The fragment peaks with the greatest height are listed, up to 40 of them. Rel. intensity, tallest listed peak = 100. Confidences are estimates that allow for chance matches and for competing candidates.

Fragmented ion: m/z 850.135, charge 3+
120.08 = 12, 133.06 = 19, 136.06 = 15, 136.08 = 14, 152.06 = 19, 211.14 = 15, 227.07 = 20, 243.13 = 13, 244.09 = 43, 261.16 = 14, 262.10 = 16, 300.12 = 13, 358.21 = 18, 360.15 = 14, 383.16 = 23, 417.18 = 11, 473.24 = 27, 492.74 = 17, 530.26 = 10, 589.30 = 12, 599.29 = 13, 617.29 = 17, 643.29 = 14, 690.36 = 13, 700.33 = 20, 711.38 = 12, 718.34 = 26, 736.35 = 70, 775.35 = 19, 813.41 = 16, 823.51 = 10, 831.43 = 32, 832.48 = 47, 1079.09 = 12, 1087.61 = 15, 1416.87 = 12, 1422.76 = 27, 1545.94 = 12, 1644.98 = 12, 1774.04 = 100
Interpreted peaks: 133.06: y1+; 262.10: y2+; 775.35: y7+; 261.16: b2+; 1416.87: b13+; 1545.94: b14+; 1644.98: b15+; 1774.04: b16+; 1087.61: b20++; 244.09: y2-H2O+; 1079.09: b20-NH3++; 300.12: internal-PSD; 643.29: internal-PSDTIE; 120.08: imm. F
Proposed sequence: IFVKTLTGKTITLEVEPSDTIEN
How sure: 90%
Close rivals: none
PTMs: none; Molecular formula: C114H190N26O39; Share of listed intensity explained: 37%; Cleavages seen: 8 of 22; Observed mass: 2547.383 Da

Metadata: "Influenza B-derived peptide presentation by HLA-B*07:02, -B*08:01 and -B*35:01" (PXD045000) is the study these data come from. The origin of the sample is Homo sapiens. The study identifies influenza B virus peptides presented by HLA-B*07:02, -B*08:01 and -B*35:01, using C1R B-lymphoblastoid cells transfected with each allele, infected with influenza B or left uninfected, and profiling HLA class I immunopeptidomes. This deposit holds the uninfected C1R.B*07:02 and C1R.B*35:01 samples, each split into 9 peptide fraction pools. Recorded for this sample: strain: C1R.B*35:01; material: B-lymphoblastoid cells; genotype: transfected with HLA-B*35:01; treatment: uninfected; extract: HLA class I peptides immunopurified with W6/32 antibody; fraction: pool 2. Measurement was carried out with no protease digestion. Mass spectrometer used: Q Exactive.